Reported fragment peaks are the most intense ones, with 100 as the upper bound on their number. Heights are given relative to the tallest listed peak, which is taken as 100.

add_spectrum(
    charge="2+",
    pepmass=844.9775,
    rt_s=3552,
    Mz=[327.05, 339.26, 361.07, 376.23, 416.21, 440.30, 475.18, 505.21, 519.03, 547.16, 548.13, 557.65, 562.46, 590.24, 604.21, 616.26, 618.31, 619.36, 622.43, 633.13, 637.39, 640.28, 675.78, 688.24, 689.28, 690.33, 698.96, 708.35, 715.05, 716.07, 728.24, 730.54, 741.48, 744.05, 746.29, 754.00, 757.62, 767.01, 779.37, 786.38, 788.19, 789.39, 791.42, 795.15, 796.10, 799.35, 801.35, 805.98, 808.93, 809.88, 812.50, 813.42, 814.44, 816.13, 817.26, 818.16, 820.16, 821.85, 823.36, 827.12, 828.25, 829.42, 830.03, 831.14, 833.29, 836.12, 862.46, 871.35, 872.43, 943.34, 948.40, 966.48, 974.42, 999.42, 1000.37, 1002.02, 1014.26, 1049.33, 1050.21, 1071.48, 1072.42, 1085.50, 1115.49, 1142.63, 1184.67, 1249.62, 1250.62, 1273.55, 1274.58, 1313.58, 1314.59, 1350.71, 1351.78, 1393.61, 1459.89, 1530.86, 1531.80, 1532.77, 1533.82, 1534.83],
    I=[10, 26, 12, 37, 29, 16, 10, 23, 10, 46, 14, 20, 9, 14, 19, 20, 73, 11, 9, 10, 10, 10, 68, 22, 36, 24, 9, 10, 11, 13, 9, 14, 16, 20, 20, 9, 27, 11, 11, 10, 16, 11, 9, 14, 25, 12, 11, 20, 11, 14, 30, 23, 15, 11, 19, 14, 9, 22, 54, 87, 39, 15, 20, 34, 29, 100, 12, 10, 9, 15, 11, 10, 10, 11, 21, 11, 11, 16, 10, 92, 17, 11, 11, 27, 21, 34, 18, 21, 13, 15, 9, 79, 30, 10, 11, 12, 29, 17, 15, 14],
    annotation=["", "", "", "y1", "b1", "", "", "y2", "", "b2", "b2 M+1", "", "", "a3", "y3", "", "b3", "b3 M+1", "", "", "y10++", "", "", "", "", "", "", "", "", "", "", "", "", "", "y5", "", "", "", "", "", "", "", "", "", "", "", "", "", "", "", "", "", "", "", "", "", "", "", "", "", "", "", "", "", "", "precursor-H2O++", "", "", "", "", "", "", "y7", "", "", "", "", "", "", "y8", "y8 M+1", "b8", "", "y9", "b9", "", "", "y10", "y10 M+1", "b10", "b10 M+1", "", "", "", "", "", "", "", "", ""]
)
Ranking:
  (tmt)-WMAPEVAAVEK(tmt) | 0.99
Mods: a TMT 6/10/11-plex tag on the N-terminus and a TMT 6/10/11-plex tag on K11
Molecular formula: C72[13C]8H127N15[15N]2O20S
Share of listed intensity explained: 30%
Cleavages seen: 8 of 10
Protein: Mitogen-activated protein kinase kinase kinase kinase 5 (MAP4K5, Q9Y4K4)
Cleavage: one end was not made by the enzyme

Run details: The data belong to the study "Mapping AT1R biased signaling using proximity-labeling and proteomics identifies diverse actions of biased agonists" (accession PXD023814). Sample organism: Homo sapiens. The sample: material: cells (streptavidin-enriched proximity-labeled proteins); genotype: doxycycline-inducible AT1R-APEX overexpression; extract: biotin-streptavidin enrichment; method: TMT multiplexed labeling, Orbitrap. Proteolysis: trypsin. For these spectra the fragmentation method was CID. Fragment m/z values are accurate only to about 0.5.